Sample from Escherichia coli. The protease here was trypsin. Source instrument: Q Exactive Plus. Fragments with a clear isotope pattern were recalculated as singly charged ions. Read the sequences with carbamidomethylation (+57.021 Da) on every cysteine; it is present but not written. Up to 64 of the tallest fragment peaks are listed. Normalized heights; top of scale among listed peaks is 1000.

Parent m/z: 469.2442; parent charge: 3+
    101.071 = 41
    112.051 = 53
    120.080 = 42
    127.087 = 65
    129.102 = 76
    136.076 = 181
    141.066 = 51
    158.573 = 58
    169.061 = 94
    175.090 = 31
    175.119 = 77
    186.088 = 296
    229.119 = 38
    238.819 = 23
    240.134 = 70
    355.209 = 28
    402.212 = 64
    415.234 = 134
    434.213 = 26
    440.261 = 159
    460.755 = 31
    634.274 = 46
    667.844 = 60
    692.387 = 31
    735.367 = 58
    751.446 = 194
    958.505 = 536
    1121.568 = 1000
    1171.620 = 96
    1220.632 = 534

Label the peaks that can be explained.
- 101.07: imm. Q
- 136.08: imm. Y
- 169.06: b(2)-NH3
- 175.12: y(1)
- 186.09: b(2)
- 229.12: int EV
- 415.23: y(7)++
- 667.84: y(11)++
- 958.51: y(8)
- 1121.57: y(9)
- 1220.63: y(10)

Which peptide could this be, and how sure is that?
#1 ANVYEVRAEAQR - near certain

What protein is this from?
5-methyltetrahydropteroyltriglutamate--homocysteine methyltransferase (metE, Q8X8L5), residues 407 to 418.

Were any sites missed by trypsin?
1 missed, following R7.

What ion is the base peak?
At m/z 1121.568 the ion is y(9), which denotes the last 9 residues (YEVRAEAQR), charge 1+.

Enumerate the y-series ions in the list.
y1, y7, y8, y9, y10 and y11.